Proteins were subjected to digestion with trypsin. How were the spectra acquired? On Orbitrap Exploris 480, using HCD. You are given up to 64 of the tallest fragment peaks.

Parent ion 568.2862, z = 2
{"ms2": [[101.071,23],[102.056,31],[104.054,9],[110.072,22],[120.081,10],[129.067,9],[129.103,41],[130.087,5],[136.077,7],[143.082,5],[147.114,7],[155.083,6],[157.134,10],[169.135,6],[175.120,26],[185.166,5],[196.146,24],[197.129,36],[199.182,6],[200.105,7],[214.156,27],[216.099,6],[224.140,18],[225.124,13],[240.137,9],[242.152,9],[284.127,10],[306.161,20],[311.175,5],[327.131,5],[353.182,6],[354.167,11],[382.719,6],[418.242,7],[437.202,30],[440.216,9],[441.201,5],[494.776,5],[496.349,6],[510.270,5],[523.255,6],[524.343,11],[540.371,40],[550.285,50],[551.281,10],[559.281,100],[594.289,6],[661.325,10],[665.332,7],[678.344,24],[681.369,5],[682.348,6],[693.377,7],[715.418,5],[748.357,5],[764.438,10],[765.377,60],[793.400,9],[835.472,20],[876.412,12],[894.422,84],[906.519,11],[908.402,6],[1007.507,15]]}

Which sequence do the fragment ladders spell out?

The precursor has m/z 568.2862 and charge 2+, which gives a neutral mass of 1134.558 Da.

Beginning at water plus a proton (19.018), read the y ions from the C-terminus:
y1 175.120: +156.102 = R
y2 306.161: +131.041 = M
y3 437.202: +131.041 = M
y4 550.285: +113.083 = L/I
y5 678.344: +128.059 = Q
y6 765.377: +87.033 = S
y7 894.422: +129.045 = E
y8 1007.507: +113.085 = L/I
From: last y ion; to: whole peptide (MH+); difference: 128.06 = Q

Match = QLESQLMMR, mass (calc.) = 1134.553 Da. The mass differences alone cannot distinguish L from I.

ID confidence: 0.99
Assignments: 101.071 (a1+) | 102.056 (Imm-E) | 104.054 (Imm-M) | 175.120 (y1+) | 214.156 (a2+) | 216.099 (internal-SQ) | 224.140 (b2-H2O+) | 225.124 (b2-NH3+) | 242.152 (b2+) | 306.161 (y2+) | 353.182 (b3-H2O+) | 354.167 (b3-NH3+) | 437.202 (y3+) | 440.216 (b4-H2O+) | 441.201 (b4-NH3+) | 550.285 (y4+) | 559.281 (p-H2O++) | 661.325 (y5-NH3+) | 678.344 (y5+) | 682.348 (b6-NH3+) | 748.357 (y6-NH3+) | 765.377 (y6+) | 876.412 (y7-H2O+) | 894.422 (y7+) | 1007.507 (y8+)